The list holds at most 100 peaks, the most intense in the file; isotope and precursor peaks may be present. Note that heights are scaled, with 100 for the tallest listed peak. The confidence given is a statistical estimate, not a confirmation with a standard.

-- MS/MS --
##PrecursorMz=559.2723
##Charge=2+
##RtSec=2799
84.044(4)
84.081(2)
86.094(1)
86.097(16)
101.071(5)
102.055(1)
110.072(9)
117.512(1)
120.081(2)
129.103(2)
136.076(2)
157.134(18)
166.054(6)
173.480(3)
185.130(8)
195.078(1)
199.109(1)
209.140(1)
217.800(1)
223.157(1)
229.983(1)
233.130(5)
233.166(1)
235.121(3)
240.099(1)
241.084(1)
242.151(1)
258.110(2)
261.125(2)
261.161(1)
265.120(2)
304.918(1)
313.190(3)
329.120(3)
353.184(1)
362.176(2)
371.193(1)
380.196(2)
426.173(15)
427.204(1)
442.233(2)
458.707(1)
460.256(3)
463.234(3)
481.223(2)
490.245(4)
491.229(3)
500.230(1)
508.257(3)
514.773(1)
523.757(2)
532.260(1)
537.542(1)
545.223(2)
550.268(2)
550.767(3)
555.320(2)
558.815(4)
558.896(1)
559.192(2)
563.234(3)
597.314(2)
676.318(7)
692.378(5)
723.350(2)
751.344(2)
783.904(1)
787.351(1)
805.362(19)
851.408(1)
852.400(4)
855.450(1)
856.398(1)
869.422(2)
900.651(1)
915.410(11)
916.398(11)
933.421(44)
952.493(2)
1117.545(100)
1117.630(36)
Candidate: ALQELHPYM(ox) (99%)
Mods: oxidation on M9
Elemental formula: C50H76N12O15S
Calculated mass: 1116.5274 Da
Error: +2.4 ppm
Explained intensity: 78%
Bond coverage: 8 of 8
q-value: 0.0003
Protein: Nucleolar pre-ribosomal-associated protein 1 (URB1, O60287)
Taxon: Homo sapiens
Order not fixed by the main ion series: none
Assignments: 84.044 [immonium E-18] | 86.097 [immonium L/I] | 101.071 [immonium Q] | 102.055 [immonium E] | 110.072 [immonium H] | 136.076 [immonium Y] | 157.134 [a2] | 166.054 [y1] | 185.130 [b2] | 233.130 [int PY-28] | 235.121 [int HP] | 240.099 [int QE-18] | 242.151 [int LQ] | 258.110 [int QE] | 261.125 [int PY] | 265.120 [y2-64] | 313.190 [b3] | 329.120 [y2] | 353.184 [int LQE-18] | 362.176 [y3-64] | 371.193 [int LQE] | 380.196 [int ELH] | 426.173 [y3] | 442.233 [b4] | 508.257 [int QELH] | 523.757 [y8^2] | 545.223 [y4-18] | 550.268 [parent-18^2] | 550.767 [parent-17^2] | 555.320 [b5] | 563.234 [y4] | 676.318 [y5] | 692.378 [b6] | 787.351 [y6-18] | 805.362 [y6] | 869.422 [y7-64] | 915.410 [y7-18] | 916.398 [y7-17] | 933.421 [y7] | 952.493 [b8] | 1117.545 [parent]

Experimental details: The sample was obtained from Homo sapiens. The peptides under study were measured in the absence of a protease digestion step. Measured on Orbitrap Fusion.